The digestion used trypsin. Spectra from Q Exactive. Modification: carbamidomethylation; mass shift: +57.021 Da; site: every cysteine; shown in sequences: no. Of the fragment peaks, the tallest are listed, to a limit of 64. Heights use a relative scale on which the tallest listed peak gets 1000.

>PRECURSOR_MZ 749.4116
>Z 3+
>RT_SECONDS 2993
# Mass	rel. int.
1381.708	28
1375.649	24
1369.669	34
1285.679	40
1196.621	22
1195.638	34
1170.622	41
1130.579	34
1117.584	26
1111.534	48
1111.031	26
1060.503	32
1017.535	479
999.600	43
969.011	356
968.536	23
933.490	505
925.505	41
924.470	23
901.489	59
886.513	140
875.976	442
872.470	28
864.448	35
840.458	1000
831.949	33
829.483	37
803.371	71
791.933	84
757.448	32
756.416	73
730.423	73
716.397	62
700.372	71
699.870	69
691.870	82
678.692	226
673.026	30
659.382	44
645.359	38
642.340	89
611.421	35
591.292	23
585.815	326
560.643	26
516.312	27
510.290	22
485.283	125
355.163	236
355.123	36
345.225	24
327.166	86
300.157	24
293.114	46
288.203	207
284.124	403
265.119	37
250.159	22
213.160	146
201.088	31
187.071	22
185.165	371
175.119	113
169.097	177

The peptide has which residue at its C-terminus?
R, arginine.

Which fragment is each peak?
y1 = 175.119, y5 = 485.283, y11 = 1170.622, y11^2 = 585.815, y13^2 = 699.870, y14^2 = 756.416, y15^2 = 791.933, y16^2 = 840.458, y17^2 = 875.976, y18^2 = 933.490, y19^2 = 969.011, y20^2 = 1017.535, y20^3 = 678.692, b2 = 213.160, y13-17 = 1381.708, y16-17^2 = 831.949, b17-18^2 = 872.470, a2 = 185.165, internal PA = 169.097, internal AD = 187.071, internal PAD = 284.124, internal PADA = 355.163, internal PAILD = 510.290, y13^2+i = 700.372

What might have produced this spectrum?
IVPADAPAILDGERLTEPAAAR (99%)